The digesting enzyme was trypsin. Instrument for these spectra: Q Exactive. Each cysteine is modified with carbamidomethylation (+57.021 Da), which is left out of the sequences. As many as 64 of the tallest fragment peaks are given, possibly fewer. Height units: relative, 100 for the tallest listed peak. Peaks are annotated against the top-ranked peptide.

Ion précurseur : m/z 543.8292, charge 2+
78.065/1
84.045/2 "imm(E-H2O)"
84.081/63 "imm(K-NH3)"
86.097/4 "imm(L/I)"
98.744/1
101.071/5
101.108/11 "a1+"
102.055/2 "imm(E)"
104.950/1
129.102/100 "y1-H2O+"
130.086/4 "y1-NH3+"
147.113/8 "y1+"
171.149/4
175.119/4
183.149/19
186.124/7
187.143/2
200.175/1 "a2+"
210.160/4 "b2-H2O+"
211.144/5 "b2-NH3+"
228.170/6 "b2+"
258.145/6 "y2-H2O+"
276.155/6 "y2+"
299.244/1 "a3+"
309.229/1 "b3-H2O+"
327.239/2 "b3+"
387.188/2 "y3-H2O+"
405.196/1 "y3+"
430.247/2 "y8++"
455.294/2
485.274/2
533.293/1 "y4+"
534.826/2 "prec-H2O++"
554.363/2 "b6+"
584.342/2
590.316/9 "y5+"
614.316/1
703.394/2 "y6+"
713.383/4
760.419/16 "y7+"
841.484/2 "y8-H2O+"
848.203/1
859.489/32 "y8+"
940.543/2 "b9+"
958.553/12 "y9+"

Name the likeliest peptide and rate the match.
KVVGLGKEEK (firm)